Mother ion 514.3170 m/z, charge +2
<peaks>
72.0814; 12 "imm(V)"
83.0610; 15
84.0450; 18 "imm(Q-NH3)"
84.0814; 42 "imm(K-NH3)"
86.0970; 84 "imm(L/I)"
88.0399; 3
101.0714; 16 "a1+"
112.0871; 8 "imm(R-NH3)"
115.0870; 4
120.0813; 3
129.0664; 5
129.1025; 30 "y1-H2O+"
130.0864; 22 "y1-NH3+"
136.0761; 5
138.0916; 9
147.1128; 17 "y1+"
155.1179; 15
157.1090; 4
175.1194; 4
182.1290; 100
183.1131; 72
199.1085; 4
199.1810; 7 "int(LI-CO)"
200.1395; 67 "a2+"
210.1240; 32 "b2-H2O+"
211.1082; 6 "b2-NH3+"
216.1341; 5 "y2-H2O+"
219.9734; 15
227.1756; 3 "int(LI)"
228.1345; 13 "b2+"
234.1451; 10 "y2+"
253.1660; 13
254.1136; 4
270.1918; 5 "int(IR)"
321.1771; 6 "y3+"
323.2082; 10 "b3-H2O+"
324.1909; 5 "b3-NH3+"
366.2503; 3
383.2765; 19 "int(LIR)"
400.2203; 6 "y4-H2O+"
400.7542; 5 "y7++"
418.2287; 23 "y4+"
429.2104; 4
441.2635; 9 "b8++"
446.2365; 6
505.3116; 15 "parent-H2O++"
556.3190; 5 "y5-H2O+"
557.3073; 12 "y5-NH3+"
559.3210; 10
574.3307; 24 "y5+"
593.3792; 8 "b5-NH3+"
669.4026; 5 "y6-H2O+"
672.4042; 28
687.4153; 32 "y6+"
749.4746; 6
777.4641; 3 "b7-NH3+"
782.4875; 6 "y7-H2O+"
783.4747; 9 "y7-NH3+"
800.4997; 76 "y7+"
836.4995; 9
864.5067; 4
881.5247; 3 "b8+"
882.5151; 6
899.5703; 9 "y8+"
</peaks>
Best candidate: QVLIRPSSK 0.50; or QVLLRPSSK 0.50
Neutral mass: 1026.619 Da

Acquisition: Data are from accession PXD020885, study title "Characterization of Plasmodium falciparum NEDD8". The sample was taken from Saccharomyces cerevisiae. Experimental condition: strain: BY4741; material: anti-HA immunoprecipitate of cell lysate; genotype: rub1 deletion expressing HA-tagged P. falciparum NEDD8; treatment: anti-HA immunoprecipitation; medium: YPD; extract: in-gel tryptic digest. Proteins were cut into peptides with trypsin. Instrument: Q Exactive HF (fragmentation by HCD).